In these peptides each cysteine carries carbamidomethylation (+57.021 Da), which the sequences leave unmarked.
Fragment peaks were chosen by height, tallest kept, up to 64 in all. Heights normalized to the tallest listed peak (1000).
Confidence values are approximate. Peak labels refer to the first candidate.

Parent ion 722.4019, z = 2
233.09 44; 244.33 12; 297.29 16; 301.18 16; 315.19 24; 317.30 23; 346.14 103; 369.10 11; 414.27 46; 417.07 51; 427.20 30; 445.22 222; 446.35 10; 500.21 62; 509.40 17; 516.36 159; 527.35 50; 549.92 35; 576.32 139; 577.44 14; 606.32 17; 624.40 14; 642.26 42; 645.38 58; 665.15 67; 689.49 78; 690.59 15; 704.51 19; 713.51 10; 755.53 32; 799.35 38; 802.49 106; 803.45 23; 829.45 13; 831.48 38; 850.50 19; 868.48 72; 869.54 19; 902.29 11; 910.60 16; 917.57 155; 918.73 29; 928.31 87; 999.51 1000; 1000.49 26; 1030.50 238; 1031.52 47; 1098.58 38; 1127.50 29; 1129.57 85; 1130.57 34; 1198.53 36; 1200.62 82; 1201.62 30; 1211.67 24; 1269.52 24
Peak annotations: 317.30: y3, 445.22: y4, 576.32: y5, 689.49: y6, 802.49: y7, 917.57: y8, 1030.50: y9, 1129.57: y10, 1200.62: y11, 665.15: y12²⁺, 315.19: b3, 414.27: b4, 527.35: b5, 642.26: b6, 755.53: b7, 868.48: b8, 999.51: b9, 1127.50: b10, 1198.53: b11, 1269.52: b12, 427.20: y4-H2O, 446.35: y4 M+1, 577.44: y5 M+1, 690.59: y6 M+1, 803.45: y7 M+1, 869.54: b8 M+1, 918.73: y8 M+1, 1000.49: b9 M+1, 1031.52: y9 M+1, 1130.57: y10 M+1, 1201.62: y11 M+1
Candidates, best first:
1) DKAVLDLLMQAAR (confident)
Elemental formula: C62H110N18O19S | Calculated monoisotopic mass: 1442.7915 Da | Explained intensity: 75% | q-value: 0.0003 | Precursor neutral mass: 1442.789 Da

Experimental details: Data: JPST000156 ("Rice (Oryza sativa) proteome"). Sample species: Oryza sativa. Sample details: material: undifferentiated cultured cells; extract: tryptic digest. Peptides were produced with trypsin as the protease. Acquired on LTQ Orbitrap. Fragment tolerance: 0.5 m/z.